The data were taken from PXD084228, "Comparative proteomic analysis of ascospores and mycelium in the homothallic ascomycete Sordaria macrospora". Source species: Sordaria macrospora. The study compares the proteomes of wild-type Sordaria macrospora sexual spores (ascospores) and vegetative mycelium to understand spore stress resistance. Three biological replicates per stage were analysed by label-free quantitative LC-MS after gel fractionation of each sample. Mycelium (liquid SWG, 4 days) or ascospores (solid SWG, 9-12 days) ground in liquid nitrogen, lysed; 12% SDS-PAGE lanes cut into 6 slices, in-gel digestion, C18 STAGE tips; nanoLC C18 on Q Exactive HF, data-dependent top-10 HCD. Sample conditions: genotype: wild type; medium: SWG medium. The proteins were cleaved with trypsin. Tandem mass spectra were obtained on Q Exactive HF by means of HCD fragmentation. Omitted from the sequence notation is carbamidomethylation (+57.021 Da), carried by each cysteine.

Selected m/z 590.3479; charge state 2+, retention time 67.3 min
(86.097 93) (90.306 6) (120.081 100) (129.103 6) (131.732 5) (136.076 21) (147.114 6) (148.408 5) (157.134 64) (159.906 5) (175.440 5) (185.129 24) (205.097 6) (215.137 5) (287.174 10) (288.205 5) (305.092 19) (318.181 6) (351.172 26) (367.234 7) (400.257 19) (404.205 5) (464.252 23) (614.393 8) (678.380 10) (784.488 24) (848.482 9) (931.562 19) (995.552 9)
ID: ALFGLTILGM(ox)K, probability 99%
Modifications: oxidation on M10 | Chemical formula: C55H94N12O14S | Explained intensity: 82% | Backbone bonds with an ion: 6 of 10 | Neutral mass: 1178.681 Da
Annotated peaks: Imm-L/I = 86.097, Imm-F = 120.081, y1-H2O = 129.103, y1 = 147.114, a2 = 157.134, b2 = 185.129, internal-FG = 205.097, internal-LT = 215.137, internal-LFG = 318.181, y3 = 351.172, y4-CH4SO = 400.257, y4 = 464.252, y6 = 678.380, y8-CH4SO = 784.488, y8 = 848.482, y9-CH4SO = 931.562, y9 = 995.552